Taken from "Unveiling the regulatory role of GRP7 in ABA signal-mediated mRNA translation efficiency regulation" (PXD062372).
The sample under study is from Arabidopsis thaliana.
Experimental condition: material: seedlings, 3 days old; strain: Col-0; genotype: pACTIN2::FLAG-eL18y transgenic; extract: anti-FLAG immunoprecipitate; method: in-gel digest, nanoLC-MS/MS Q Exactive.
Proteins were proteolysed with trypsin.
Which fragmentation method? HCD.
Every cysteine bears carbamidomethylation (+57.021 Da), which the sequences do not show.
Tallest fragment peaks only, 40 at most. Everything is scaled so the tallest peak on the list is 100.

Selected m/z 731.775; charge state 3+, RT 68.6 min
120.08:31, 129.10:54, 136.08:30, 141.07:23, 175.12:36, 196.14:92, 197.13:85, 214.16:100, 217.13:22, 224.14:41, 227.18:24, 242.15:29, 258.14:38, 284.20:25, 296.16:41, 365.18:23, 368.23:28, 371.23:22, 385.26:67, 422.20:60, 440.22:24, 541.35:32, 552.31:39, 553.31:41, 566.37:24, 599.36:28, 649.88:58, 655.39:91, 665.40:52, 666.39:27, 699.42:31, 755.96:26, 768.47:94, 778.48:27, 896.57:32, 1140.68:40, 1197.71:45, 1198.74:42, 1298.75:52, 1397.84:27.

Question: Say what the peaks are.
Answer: 175.12 -> y1 +R, 385.26 -> y3 +PL, 541.35 -> y5 +GV, 655.39 -> y6 +N, 768.47 -> y7 +I, 896.57 -> y8 +K, 1140.68 -> y10 +PF, 1197.71 -> y11 +G, 599.36 -> y11++, 1298.75 -> y12 +T, 649.88 -> y12++, 1397.84 -> y13 +V, 699.42 -> y13++, 755.96 -> y14++ +L, 242.15 -> b2 +QL, 368.23 -> y3-NH3, 224.14 -> b2-H2O, 296.16 -> b3-NH3, 440.22 -> b5-NH3, 552.31 -> b6-H2O, 553.31 -> b6-NH3, 665.40 -> b7-H2O, 666.39 -> b7-NH3, 778.48 -> b8-H2O, 214.16 -> a2, 197.13 -> int. VP, 227.18 -> int. LL, 258.14 -> int. SGL, 284.20 -> int. GLL, 371.23 -> int. SGLL, 120.08 -> immonium F

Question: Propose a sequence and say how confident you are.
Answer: QLASGLLLVTGPFKINGVPLR (very strong, 99%)

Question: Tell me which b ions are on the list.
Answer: b2.

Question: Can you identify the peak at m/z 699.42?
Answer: m/z 699.42 = y13++; the last 13 residues (VTGPFKINGVPLR), charge 2+.

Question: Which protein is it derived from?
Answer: Large ribosomal subunit protein eL6y (RPL6B, Q9C9C6), residues 112 to 132; it is shared, with other genes numbering 5.